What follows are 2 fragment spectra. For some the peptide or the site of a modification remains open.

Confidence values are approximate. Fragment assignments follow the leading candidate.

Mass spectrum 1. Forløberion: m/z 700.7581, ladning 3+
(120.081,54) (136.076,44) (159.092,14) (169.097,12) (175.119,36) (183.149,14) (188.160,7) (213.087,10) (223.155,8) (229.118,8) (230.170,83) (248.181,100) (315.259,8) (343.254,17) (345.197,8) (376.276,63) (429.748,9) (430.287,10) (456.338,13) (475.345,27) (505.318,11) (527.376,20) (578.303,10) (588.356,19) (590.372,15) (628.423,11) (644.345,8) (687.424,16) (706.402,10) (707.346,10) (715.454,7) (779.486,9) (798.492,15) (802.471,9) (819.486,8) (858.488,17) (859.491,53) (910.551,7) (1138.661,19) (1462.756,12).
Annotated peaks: y1 at 376.28 | y2 at 475.35 | y3 at 590.37 | b2 at 430.29 | b4 at 588.36 | b5 at 687.42 | b7 at 858.49 | tag ion at 230.17 | b7 isotope at 859.49
Best hit: (+229.16)-TVTGVNGPLVILDDVK(+229.16) via the M+2 peak [strong]
Explained intensity: 36%

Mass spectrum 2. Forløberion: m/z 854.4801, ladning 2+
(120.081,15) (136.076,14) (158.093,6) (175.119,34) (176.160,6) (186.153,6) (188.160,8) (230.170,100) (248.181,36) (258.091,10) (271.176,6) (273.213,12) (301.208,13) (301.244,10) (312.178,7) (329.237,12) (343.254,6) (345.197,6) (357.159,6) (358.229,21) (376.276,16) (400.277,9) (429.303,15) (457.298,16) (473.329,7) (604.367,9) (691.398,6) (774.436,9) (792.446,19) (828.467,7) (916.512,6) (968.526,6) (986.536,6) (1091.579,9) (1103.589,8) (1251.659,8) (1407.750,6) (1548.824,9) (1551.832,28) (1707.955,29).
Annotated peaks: y1 at 175.12 | y8 at 916.51 | b1 at 329.24 | b2 at 400.28 | b6 at 792.45 | y1-17 at 158.09 | y2-17 at 271.18 | b6-18 at 774.44 | b9-18 at 1103.59 | a1 at 301.24 | precursor at 1707.96 | imm F at 120.08 | tag ion at 230.17
Best hit: (+229.16)-VAFTGSTEVGQ(+0.98)LLR [moderate]

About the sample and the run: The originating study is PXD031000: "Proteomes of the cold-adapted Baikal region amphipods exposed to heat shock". For digestion, trypsin was used. Instrument: Q Exactive. Note that fragments of known charge are reported as if singly charged.